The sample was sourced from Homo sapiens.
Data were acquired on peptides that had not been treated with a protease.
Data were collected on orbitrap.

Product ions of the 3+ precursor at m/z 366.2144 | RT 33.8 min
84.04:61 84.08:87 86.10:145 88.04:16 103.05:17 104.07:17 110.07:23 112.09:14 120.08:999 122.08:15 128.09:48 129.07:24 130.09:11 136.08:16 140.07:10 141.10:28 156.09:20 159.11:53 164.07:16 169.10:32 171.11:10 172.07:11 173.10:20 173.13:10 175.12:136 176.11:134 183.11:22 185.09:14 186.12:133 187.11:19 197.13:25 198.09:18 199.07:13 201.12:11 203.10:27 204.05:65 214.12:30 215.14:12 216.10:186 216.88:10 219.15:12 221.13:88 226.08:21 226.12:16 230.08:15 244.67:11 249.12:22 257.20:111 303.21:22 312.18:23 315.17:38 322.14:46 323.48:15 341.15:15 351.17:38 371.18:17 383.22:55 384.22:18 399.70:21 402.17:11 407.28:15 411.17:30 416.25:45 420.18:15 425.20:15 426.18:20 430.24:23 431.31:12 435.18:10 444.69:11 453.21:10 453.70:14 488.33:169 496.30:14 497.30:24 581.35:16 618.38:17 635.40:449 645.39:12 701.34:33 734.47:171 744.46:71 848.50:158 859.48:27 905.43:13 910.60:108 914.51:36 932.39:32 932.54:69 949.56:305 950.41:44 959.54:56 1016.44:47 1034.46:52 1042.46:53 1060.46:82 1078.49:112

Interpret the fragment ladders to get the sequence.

In neutral form, the 3+ precursor at m/z 366.2144 has a mass of 1095.621 Da.

y series | from C-terminus | start H2O + H+ (19.018):
y1 175.12: +156.10 = R
y2 303.21: +128.09 = K
y3 431.31: +128.10 = K
y4 488.33: +57.02 = G
y5 635.40: +147.07 = F
y6 734.47: +99.07 = V
y7 848.50: +114.03 = N
y8 949.56: +101.06 = T
Last y -> MH+ (whole peptide): 147.07 = F

FTNVFGKKR, calculated mass 1095.619 Da, is the peptide that was matched.

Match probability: 0.99
Fragment assignments: 175.12 is y1+; 303.21 is y2+; 431.31 is y3+; 488.33 is y4+; 244.67 is y4++; 635.40 is y5+; 734.47 is y6+; 848.50 is y7+; 949.56 is y8+; 249.12 is b2+; 618.38 is y5-NH3+; 416.25 is y7-NH3++; 932.54 is y8-NH3+; 221.13 is a2+; 186.12 is internal GK; 198.09 is internal TN-H2O; 214.12 is internal NV; 216.10 is internal TN; 257.20 is internal KK; 315.17 is internal TNV; 84.08 is K-NH3 immonium; 112.09 is R-NH3 immonium; 120.08 is F immonium